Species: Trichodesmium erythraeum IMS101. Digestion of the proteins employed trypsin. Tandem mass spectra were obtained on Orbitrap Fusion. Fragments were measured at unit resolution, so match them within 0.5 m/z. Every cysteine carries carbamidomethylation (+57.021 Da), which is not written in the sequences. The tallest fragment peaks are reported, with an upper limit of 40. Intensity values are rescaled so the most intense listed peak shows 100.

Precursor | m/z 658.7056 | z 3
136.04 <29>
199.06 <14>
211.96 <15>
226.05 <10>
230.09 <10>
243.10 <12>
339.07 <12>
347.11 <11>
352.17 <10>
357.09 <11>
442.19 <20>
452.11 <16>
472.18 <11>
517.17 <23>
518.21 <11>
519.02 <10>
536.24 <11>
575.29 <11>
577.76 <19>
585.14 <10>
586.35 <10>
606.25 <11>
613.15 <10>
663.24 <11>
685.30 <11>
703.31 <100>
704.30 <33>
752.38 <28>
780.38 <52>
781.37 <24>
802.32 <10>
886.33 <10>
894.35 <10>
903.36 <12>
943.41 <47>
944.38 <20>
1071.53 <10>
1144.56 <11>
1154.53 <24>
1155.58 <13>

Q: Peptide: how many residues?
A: Number of residues: 18.

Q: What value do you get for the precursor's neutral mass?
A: 1973.095 Da, which is the difference m/z − 1.00728 multiplied by 3.

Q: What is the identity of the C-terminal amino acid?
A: That is lysine (K).

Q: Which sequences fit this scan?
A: SVVRPQLYQTVPASTISK
ID confidence: near certain, 99%
Not ruled out: -

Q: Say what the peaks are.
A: 703.31 = y(7), 780.38 = b(7), 943.41 = b(8), 704.30 = y(7) isotope, 136.04 = imm(Y), 752.38 = a(7), 1154.53 = b(10)-H2O, 781.37 = b(7) isotope, 517.17 = y(5)-H2O, 944.38 = b(8) isotope, 442.19 = b(4), 577.76 = b(10)-H2O++, 452.11 = y(9)++, 1155.58 = b(10)-H2O isotope, 903.36 = y(9), 472.18 = b(8)++, 685.30 = y(7)-H2O or b(12)++, 606.25 = y(6), 347.11 = y(3), 536.24 = b(9)++, 1071.53 = b(9), 802.32 = y(8), 894.35 = y(16)++, 352.17 = y(7)++